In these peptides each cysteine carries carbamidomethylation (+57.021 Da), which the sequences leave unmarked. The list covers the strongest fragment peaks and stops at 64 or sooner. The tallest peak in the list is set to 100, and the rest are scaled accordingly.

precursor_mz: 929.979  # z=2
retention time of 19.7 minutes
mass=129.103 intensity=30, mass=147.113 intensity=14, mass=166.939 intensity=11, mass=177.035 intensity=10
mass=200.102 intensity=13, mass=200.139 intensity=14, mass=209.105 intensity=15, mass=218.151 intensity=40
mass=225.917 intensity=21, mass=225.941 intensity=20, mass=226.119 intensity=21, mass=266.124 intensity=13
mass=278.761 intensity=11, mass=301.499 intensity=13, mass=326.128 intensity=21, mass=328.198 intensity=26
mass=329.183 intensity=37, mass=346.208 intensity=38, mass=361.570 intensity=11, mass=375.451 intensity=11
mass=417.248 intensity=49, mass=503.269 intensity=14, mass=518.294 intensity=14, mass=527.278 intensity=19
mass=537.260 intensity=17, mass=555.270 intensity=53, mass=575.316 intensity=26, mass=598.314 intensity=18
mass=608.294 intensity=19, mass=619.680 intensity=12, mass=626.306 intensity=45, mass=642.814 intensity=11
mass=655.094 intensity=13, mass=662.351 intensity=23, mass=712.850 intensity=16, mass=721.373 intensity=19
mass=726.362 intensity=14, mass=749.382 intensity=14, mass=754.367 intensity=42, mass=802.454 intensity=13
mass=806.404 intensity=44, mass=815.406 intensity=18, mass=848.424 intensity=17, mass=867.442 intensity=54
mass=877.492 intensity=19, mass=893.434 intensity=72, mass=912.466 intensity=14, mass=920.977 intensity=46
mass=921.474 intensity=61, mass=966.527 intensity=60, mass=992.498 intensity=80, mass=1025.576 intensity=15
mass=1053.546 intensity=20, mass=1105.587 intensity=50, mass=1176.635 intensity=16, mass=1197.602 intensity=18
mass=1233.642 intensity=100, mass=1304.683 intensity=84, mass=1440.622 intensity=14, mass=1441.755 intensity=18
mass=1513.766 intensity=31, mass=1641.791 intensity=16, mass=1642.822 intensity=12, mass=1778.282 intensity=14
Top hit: KTMGHAGAIVSGSSGTAQAK (confidence 99%)
Formula: C76H131N25O27S
Matched intensity: 84%
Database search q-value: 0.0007
Termini: one end was not made by the enzyme
Marked peaks: y14 (1233.642); y15 (1304.683); y11 (992.498); y10 (893.434); precursor-NH3^2 (921.474); b10 (966.527); b9 (867.442); b5 (555.270); y12 (1105.587); y4 (417.248); precursor-H2O^2 (920.977); b6 (626.306); y9 (806.404); b8 (754.367); y2 (218.151); y3 (346.208); y3-NH3 (329.183); b17 (1513.766); y1-H2O (129.103); y3-H2O (328.198); y6 (575.316); y7 (662.351); internal MGH (326.128); b11 (1053.546); b11^2 (527.278); b6-H2O (608.294); y16^2 (721.373); y16 (1441.755); a6 (598.314); b13 (1197.602); y18^2 (815.406); b19-NH3^2 (848.424); b5-H2O (537.260); b18 (1641.791); b16-H2O^2 (712.850); y13 (1176.635); internal HA (209.105); y8 (749.382); y2-H2O (200.139); y5 (518.294); y1 (147.113); internal GHA (266.124); internal AQ (200.102); b14^2 (642.814)

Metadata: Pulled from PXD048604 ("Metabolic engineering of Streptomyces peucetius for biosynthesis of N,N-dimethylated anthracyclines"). Derived from Streptomyces peucetius subsp. caesius. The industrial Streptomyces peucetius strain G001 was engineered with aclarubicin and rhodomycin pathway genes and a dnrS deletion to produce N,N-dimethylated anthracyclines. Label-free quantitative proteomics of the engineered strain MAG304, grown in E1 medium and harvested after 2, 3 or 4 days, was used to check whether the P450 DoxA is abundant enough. The digesting enzyme was trypsin. How were the spectra acquired? On Q Exactive HF, using HCD.